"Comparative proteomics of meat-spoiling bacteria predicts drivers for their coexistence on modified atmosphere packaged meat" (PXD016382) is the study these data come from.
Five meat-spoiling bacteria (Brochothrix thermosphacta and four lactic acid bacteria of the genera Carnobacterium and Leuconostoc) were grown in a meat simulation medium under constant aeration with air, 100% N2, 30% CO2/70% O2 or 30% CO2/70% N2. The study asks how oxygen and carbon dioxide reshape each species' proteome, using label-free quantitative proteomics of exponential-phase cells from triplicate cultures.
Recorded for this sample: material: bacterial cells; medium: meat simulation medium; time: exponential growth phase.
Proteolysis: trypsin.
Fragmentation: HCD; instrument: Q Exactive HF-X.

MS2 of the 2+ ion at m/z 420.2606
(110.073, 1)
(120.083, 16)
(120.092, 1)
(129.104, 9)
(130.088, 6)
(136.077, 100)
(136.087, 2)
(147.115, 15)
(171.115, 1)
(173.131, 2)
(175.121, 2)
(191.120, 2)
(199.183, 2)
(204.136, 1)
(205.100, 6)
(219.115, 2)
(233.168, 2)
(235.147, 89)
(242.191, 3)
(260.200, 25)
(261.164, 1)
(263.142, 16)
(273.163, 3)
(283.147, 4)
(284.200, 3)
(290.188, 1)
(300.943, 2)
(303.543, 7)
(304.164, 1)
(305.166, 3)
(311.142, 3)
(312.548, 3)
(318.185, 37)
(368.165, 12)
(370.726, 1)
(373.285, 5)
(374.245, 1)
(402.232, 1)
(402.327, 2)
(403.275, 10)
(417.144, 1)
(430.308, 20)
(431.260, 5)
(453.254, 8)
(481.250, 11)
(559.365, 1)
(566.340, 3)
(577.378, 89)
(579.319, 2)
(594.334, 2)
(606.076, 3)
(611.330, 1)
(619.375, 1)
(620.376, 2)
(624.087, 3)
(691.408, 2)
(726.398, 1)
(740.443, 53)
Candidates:
1) VYFGLIK - 0.99
Mods: none
Molecular formula: C43H66N8O9
Theoretical neutral mass: 838.4953 Da
Precursor mass error: +13.5 ppm
Bonds covered: 6 of 6
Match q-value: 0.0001
Neutral mass: 838.507 Da
Stretches of unproven order: none
Fragment annotation: F immonium = 120.083, y1-H2O+ = 129.104, y1-NH3+ = 130.088, Y immonium = 136.077, y1+ = 147.115, int. GL = 171.115, int. FG = 205.100, a2+ = 235.147, y2-H2O+ = 242.191, y2+ = 260.200, b2+ = 263.142, int. YF-CO = 283.147, int. GLI = 284.200, int. YF = 311.142, int. FGL = 318.185, int. YFG = 368.165, y6++ = 370.726, y3+ = 373.285, y4+ = 430.308, int. YFGL = 481.250, y5+ = 577.378, y6+ = 740.443